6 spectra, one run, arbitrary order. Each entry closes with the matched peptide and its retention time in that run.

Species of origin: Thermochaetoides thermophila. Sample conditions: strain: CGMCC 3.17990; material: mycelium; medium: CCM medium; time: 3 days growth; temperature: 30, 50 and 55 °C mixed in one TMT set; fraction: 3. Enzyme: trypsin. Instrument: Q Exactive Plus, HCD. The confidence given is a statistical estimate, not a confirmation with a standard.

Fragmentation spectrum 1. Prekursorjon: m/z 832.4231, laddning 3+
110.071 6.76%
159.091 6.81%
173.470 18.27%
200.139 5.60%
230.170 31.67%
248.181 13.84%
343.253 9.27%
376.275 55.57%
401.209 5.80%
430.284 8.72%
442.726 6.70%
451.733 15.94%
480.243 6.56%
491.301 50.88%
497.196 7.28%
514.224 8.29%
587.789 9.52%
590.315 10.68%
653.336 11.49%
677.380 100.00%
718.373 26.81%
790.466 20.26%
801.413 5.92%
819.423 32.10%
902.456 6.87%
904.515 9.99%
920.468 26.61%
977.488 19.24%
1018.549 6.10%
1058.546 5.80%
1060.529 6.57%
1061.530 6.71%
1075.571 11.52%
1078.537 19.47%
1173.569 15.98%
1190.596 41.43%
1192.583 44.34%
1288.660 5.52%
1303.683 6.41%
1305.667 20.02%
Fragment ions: 376.28: y1 +K[TMT6plex] | 491.30: y2 +D | 677.38: y3 +W | 790.47: y4 +L | 904.52: y5 +N | 1018.55: y6 +N | 1075.57: y7 +G | 1190.60: y8 +N[Deamidated] | 1303.68: y9 +I | 343.25: b1 +[TMT6plex]-I | 430.28: b2 +S | 590.32: b3 +C[Carbamidomethyl] | 718.37: b4 +Q | 819.42: b5 +T | 920.47: b6 +T | 977.49: b7 +G | 1078.54: b8 +T | 1192.58: b9 +N | 1305.67: b10 +I | 1058.55: y7-NH3 | 1173.57: y8-NH3 | 801.41: b5-H2O | 902.46: b6-H2O | 1060.53: b8-H2O | 159.09: immonium W | 230.17: whole tag | 1061.53: b8-H2O isotope
Best candidate: [TMT6plex]-ISC[Carbamidomethyl]QTTGTNIN[Deamidated]GNNLWDK[TMT6plex]
Est. probability: 98%
Competing matches: none in contention
Retention time: 24.9 min

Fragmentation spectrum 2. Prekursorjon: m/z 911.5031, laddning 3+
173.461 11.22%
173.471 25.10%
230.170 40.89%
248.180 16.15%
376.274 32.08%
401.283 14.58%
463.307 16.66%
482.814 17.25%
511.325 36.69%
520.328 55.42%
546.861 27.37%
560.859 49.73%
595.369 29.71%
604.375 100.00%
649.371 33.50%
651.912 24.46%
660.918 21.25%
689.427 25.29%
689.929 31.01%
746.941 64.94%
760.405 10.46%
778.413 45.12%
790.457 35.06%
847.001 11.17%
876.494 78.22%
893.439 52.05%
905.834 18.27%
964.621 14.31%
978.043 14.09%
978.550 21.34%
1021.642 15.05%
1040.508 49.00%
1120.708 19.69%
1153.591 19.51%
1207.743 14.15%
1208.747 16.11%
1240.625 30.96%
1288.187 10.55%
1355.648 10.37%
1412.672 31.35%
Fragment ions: 376.27: y1 +K[TMT6plex] | 463.31: y2 +S | 520.33: y3 +G | 649.37: y4 +E | 778.41: y5 +E | 893.44: y6 +D | 1040.51: y7 +F | 1153.59: y8 +L | 1240.63: y9 +S | 1355.65: y10 +N[Deamidated] | 1412.67: y11 +G | 401.28: b3++ +[TMT6plex]-K[TMT6plex]TL | 964.62: b4 +Y | 482.81: b4++ | 1021.64: b5 +G | 511.33: b5++ | 1120.71: b6 +V | 560.86: b6++ | 1207.74: b7 +S | 604.38: b7++ | 660.92: b8++ +I | 689.43: b9++ +G | 746.94: b10++ +N[Deamidated] | 790.46: b11++ +S | 847.00: b12++ +L | 978.04: b14++ +FD | 760.41: y5-H2O | 595.37: b7-H2O++ | 651.91: b8-H2O++ | 905.83: precursor-NH3+++ | 230.17: whole tag | 689.93: b9++ isotope | 978.55: b14++ isotope | 1208.75: b7 isotope
Best candidate: [TMT6plex]-K[TMT6plex]TLYGVSIGN[Deamidated]SLFDEEGSK[TMT6plex]
Est. probability: 99%
Competing matches: none in contention
Retention time: 28.2 min

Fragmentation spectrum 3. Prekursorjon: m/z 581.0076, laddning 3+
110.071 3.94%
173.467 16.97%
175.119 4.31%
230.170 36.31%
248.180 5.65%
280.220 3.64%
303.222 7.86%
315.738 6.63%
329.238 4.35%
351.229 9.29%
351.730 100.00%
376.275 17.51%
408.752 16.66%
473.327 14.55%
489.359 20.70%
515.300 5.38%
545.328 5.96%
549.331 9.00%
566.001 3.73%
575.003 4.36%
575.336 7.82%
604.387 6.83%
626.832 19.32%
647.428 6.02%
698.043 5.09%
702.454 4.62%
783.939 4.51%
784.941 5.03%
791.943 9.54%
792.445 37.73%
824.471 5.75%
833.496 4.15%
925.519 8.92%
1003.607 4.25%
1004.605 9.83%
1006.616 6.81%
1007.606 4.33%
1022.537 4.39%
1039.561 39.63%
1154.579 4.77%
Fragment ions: 376.28: y1 +K[TMT6plex] | 489.36: y2 +L | 604.39: y3 +D | 824.47: y5 +GY | 925.52: y6 +T | 1039.56: y7 +N | 1154.58: y8 +N[Deamidated] | 702.45: b2 +[TMT6plex]-K[TMT6plex]N[Deamidated] | 351.73: b2++ | 408.75: b3++ +N | 626.83: b7++ | 1022.54: y7-NH3 | 575.00: precursor-H2O+++ | 575.34: precursor-NH3+++ | 230.17: whole tag
Best candidate: [TMT6plex]-K[TMT6plex]N[Deamidated]NTGYDLK[TMT6plex]
Est. probability: 99%
Competing matches: none in contention
Retention time: 14.7 min

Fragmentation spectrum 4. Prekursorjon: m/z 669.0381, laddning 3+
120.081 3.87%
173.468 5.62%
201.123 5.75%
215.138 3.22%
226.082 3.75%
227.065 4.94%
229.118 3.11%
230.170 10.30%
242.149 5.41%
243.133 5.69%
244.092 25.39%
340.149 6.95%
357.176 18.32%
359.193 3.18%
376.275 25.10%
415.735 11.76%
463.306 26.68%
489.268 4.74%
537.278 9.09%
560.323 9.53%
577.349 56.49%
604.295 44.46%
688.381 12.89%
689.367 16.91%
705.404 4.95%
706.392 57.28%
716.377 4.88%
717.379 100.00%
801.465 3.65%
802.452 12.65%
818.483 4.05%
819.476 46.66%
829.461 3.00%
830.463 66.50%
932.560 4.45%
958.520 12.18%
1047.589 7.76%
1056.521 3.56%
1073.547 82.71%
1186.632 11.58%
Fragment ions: 376.28: y1 +K[TMT6plex] | 463.31: y2 +S | 577.35: y3 +N | 706.39: y4 +Q[Deamidated] | 819.48: y5 +L | 932.56: y6 +I | 1047.59: y7 +D | 489.27: b2 +[TMT6plex]-C[Carbamidomethyl]V | 604.30: b3 +D | 717.38: b4 +I | 830.46: b5 +L | 958.52: b6 +Q | 1073.55: b7 +D | 1186.63: b8 +I | 560.32: y3-NH3 | 688.38: y4-H2O | 689.37: y4-NH3 | 801.47: y5-H2O | 802.45: y5-NH3 | 1056.52: b7-NH3 | 201.12: internal DI-CO | 215.14: internal LQ[Deamidated]-CO | 229.12: internal DI | 242.15: internal LQ | 243.13: internal LQ[Deamidated] | 244.09: internal QD | 357.18: internal LQD | 230.17: whole tag
Best candidate: [TMT6plex]-C[Carbamidomethyl]VDILQDILQ[Deamidated]NSK[TMT6plex]
Est. probability: 98%
Competing matches: none in contention
Retention time: 34.6 min

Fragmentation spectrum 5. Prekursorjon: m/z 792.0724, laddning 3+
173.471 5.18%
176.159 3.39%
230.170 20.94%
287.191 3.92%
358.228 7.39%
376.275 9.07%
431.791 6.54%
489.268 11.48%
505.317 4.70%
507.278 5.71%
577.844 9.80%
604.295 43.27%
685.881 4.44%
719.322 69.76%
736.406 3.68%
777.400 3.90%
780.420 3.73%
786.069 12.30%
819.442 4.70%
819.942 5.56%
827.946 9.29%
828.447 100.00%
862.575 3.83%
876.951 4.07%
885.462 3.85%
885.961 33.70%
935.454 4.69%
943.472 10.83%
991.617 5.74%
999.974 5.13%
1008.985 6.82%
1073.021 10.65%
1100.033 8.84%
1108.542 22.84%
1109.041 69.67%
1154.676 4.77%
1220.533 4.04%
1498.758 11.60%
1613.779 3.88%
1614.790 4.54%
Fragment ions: 376.28: y1 +K[TMT6plex] | 505.32: y2 +E | 862.58: y3 +K[TMT6plex] | 431.79: y3++ | 991.62: y4 +E | 1154.68: y5 +Y | 577.84: y5++ | 685.88: y7++ +SE | 736.41: y8++ +T | 828.45: y10++ +PS | 885.96: y11++ +D | 943.47: y12++ +N[Deamidated] | 1008.99: y13++ +M | 287.19: b1 +[TMT6plex]-G | 358.23: b2 +A | 489.27: b3 +M | 604.30: b4 +N[Deamidated] | 719.32: b5 +D | 1220.53: b10 | 935.45: b13++ +YEK[TMT6plex] | 999.97: b14++ +E | 819.44: y10-H2O++ | 876.95: y11-H2O++ | 786.07: precursor-H2O+++ | 230.17: whole tag | 819.94: y10-H2O++ isotope
Best candidate: [TMT6plex]-GAMN[Deamidated]DPSTSEYEK[TMT6plex]EK[TMT6plex]
Est. probability: 99%
Competing matches: none in contention
Retention time: 14.4 min

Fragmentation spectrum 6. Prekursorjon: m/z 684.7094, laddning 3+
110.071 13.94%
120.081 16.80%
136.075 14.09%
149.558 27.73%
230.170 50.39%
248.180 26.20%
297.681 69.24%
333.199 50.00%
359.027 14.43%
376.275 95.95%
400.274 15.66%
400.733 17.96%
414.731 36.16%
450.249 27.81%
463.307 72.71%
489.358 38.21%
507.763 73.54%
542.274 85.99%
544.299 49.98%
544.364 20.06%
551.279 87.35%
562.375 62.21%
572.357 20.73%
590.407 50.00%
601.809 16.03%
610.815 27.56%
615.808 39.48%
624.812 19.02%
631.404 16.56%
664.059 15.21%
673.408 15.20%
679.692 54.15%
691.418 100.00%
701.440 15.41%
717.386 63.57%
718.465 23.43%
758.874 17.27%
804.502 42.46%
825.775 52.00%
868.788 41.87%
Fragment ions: 376.28: y1 +K[TMT6plex] | 463.31: y2 +S | 562.38: y3 +V | 691.42: y4 +E | 804.50: y5 +I | 400.27: b2 +[TMT6plex]-AV | 297.68: b3++ +H[Carbamidomethyl] | 333.20: b4++ +A | 414.73: b5++ +Y | 450.25: b6++ +A | 507.76: b7++ +D | 551.28: b8++ +S | 624.81: b9++ +F | 544.36: y3-H2O | 673.41: y4-H2O | 542.27: b8-H2O++ | 615.81: b9-H2O++ | 110.07: immonium H | 120.08: immonium F | 136.08: immonium Y | 230.17: whole tag
Best candidate: [TMT6plex]-AVH[Carbamidomethyl]AYADSFIEVSK[TMT6plex]
Est. probability: 90%
Competing matches: none in contention
Retention time: 22.6 min